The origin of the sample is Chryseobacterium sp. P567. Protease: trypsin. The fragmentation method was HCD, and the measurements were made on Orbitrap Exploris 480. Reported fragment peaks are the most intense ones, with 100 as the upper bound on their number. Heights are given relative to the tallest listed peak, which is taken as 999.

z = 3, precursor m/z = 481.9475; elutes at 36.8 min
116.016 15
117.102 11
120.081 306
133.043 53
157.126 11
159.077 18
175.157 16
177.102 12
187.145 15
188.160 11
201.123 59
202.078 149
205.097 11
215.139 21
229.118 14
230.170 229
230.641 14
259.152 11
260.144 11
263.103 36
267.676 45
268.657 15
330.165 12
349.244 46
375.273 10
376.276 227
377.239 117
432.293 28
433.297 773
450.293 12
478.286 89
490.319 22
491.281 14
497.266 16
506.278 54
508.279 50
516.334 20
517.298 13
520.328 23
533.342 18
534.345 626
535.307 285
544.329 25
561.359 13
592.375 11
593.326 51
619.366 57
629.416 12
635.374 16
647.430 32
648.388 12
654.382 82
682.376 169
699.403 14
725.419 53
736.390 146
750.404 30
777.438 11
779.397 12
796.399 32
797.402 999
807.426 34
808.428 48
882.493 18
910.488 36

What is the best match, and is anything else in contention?
[TMT6plex]-FTGFDITGK[TMT6plex], probability 99%

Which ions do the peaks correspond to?
- F immonium, 120.081
- internal-TG, 159.077
- internal-GF-CO, 177.102
- internal-IT-CO, 187.145
- internal-DI-CO, 201.123
- internal-GF, 205.097
- internal-IT, 215.139
- internal-DI, 229.118
- intact tag, 230.170
- internal-FD, 263.103
- y3(2+), 267.676
- internal-DIT, 330.165
- a1, 349.244
- y1, 376.276
- b1, 377.239
- y2, 433.297
- a2, 450.293
- b2, 478.286
- y3-H2O, 516.334
- b3-H2O, 517.298
- y3, 534.345
- b3, 535.307
- y4-H2O, 629.416
- y4, 647.430
- a4, 654.382
- b4, 682.376
- b5-H2O, 779.397
- b5, 797.402
- a6, 882.493
- b6, 910.488

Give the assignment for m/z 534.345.
Ion y3 is the peak at m/z 534.345: the last 3 residues (TGK), charge 1+.